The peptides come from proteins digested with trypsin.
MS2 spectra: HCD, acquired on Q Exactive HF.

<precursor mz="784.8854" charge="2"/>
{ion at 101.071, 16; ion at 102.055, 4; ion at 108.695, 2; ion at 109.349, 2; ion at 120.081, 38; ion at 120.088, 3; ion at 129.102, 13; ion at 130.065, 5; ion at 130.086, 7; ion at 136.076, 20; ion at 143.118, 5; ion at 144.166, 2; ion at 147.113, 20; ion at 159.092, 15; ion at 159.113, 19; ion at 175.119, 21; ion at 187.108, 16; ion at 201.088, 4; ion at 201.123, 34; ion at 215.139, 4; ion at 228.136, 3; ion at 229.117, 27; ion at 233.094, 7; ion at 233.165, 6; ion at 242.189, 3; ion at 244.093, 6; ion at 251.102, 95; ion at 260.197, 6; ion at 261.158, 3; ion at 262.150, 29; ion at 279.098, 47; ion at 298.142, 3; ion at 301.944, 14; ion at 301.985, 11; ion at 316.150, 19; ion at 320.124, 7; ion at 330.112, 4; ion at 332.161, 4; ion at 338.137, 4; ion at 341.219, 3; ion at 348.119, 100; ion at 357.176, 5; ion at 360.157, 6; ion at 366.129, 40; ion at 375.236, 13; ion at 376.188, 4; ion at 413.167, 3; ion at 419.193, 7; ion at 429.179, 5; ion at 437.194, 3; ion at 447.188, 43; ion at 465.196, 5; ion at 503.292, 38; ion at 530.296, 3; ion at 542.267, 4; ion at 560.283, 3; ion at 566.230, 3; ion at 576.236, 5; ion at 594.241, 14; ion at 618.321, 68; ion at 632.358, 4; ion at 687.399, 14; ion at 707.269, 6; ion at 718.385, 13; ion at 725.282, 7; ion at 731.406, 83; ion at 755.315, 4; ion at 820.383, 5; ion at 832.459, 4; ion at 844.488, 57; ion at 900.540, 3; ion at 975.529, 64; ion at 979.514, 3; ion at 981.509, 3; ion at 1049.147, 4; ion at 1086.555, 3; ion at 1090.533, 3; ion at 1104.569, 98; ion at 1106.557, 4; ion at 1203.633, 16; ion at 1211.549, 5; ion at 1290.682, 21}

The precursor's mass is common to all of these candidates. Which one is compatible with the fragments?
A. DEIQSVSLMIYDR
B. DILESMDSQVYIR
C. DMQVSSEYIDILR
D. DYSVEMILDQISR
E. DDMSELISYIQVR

D

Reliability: 99%
Fragment matches: y(1) (175.119), y(2) (262.150), y(3) (375.236), y(4) (503.292), y(5) (618.321), y(6) (731.406), y(7) (844.488), y(8) (975.529), y(9) (1104.569), y(10) (1203.633), y(11) (1290.682), b(2) (279.098), b(3) (366.129), b(4) (465.196), b(5) (594.241), b(6) (725.282), y(9)-H2O (1086.555), b(3)-H2O (348.119), b(4)-H2O (447.188), b(5)-H2O (576.236), b(6)-H2O (707.269), a(2) (251.102), a(3) (338.137), int(SV-CO) (159.113), int(SV) (187.108), int(IS) (201.123), int(VE) (229.117), int(DQ) (244.093), int(SVE-H2O) (298.142), int(SVE) (316.150), int(LDQ) (357.176), int(VEM) (360.157), imm Q (101.071), imm E (102.055), imm Y (136.076)